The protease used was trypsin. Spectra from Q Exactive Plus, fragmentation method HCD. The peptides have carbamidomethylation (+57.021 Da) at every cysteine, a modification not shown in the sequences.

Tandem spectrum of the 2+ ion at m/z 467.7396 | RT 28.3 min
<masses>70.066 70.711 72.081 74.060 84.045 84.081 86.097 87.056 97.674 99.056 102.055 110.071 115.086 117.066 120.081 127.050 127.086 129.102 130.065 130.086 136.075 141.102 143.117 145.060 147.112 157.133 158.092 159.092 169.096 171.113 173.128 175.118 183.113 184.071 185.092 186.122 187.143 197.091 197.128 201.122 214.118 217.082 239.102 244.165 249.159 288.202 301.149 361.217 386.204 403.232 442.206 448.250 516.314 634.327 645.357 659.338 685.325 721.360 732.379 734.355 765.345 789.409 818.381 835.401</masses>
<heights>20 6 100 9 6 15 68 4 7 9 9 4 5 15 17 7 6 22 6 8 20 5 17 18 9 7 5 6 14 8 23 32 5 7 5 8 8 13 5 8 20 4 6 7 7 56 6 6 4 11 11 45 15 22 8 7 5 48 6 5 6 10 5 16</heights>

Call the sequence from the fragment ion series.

The 2+ precursor at m/z 467.7396 corresponds to a neutral mass of 933.465 Da.

y ladder (C-terminus first), start = water + proton (19.018):
y1 175.118: +156.100 = R
y? 361.217: +186.099 = a gap (could be W, or S + V, in either order)
y? 448.250: +87.033 = S
y? 634.327: +186.077 = W
y? 721.360: +87.033 = S
y? 835.401: +114.041 = N
MH+ minus the last y ion: 99.07 = V

b series, N-terminal residue first, counted from a proton (1.007):
b2 214.118: +213.111 = a gap (could be G + R, or N + V, in either order)
b3 301.149: +87.031 = S

These singly charged ions give only part of the sequence: VNSWS{186.099}R.

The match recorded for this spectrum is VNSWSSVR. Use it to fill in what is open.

186.099: SV, 186.100 by calculation
Whole peptide: calculated 933.467 Da, measured 933.465.

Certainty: 0.99
Interpreted peaks:
* 72.081 = V immonium
* 87.056 = N immonium
* 158.092 = y(1)-NH3
* 159.092 = W immonium
* 175.118 = y(1)
* 186.122 = a(2)
* 197.091 = b(2)-NH3
* 214.118 = b(2)
* 301.149 = b(3)
* 361.217 = y(3)
* 448.250 = y(4)
* 634.327 = y(5)
* 721.360 = y(6)
* 818.381 = y(7)-NH3
* 835.401 = y(7)